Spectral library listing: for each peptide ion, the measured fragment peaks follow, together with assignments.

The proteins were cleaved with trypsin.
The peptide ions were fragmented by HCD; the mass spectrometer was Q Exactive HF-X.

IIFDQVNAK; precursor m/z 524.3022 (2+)
101.072 40 imm Q
110.073 35
120.083 153 imm F
129.104 53 y1-H2O
130.088 27 y1-NH3
136.077 19
143.120 30
147.115 47 y1
173.130 29
185.167 23
199.183 999 a2
200.142 30 y2-H2O
207.091 26
218.153 31 y2
227.178 247 b2
228.137 17 internal QV
233.168 34 internal IF-CO
235.111 17 internal FD-CO
244.097 34 internal DQ
257.164 68
261.162 16 internal IF
262.154 24
263.107 42 internal FD
271.143 15
285.160 37 internal VNA
300.918 26
315.169 33 y3-NH3
332.197 174 y3
343.164 17 internal DQV
356.232 16
357.235 24
377.198 56
391.165 127 internal FDQ
411.213 22 y7²⁺
418.034 14
431.267 89 y4
457.265 16
462.241 22
490.232 33
513.286 27
514.288 68
515.291 76 precursor-H2O²⁺
528.252 15
541.316 24
542.301 53 y5-NH3
559.329 138 y5
604.283 20
657.324 27 y6-NH3
658.301 17
660.356 23
661.356 72
662.361 115
674.355 208 y6
675.333 64
676.322 15
760.433 40
761.428 71
762.432 88
769.429 19
803.416 15 y7-H2O
804.403 42 y7-NH3
820.415 18
821.425 892 y7
934.510 126 y8
Certainty: confident

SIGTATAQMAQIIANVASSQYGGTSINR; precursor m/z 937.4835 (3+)
101.072 135 imm Q
120.082 214
129.104 139
130.067 142
143.121 111
147.114 135
173.130 265 a2
175.121 236 y1
183.115 96 b2-H2O
183.152 109
185.131 189 internal IA
186.090 99 internal AN
201.126 243 b2
227.178 106 internal II
258.146 114 b3
284.200 171
285.159 212 internal ANV
289.164 473 y2
297.220 195
299.175 194 internal IAN
300.939 592
355.237 116 internal QII
356.196 117 internal ANVA
412.264 127
418.948 224
419.011 169
457.206 105
469.289 113
489.281 362 y4
530.763 122
584.302 147 b7-H2O
587.304 232
587.813 135
635.362 95
639.384 165
643.850 272
644.845 108
647.348 360 y6
652.318 138
679.369 132
704.377 936 y7
705.370 313
730.384 125 b8
736.899 118
752.470 172
785.922 266
867.442 758 y8
995.492 365 y9
1042.526 144 b11-H2O
1058.569 331
1060.518 287 b11
1082.535 445 y10
1104.572 142
1122.573 766
1169.565 770 y11
1171.612 105
1173.611 289 b12
1214.565 107
1222.595 158 y12-H2O
1235.645 130
1240.600 999 y12
1286.679 120 b13
1349.679 214
1453.691 204 y14
Certainty: confident